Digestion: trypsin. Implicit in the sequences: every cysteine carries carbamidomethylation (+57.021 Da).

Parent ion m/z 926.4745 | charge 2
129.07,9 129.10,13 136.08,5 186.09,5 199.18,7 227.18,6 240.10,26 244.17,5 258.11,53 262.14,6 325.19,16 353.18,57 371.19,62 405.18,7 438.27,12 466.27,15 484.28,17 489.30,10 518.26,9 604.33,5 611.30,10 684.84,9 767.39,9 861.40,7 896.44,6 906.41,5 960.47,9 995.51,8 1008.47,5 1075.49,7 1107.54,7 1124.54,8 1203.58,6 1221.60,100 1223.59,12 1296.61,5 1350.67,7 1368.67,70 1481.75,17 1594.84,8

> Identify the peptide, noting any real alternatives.
1) EQLIFPEVEYDKVDK 99%

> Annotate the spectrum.
262.14 is y2; 489.30 is y4; 604.33 is y5; 767.39 is y6; 896.44 is y7; 995.51 is y8; 1124.54 is y9; 1221.60 is y10; 611.30 is y10(2+); 1368.67 is y11; 684.84 is y11(2+); 1481.75 is y12; 1594.84 is y13; 258.11 is b2; 371.19 is b3; 484.28 is b4; 129.10 is y1-H2O; 1203.58 is y10-H2O; 1350.67 is y11-H2O; 240.10 is b2-H2O; 353.18 is b3-H2O; 466.27 is b4-H2O; 199.18 is internal-LI-CO; 227.18 is internal-LI; 136.08 is immonium Y

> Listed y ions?
y2, y4, y5, y6, y7, y8, y9, y10, y11, y12 and y13.

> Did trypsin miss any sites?
Missed sites: 1, after K12.

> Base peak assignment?
Assignment for m/z 1221.60: y10, i.e. the last 10 residues (PEVEYDKVDK), charge 1+.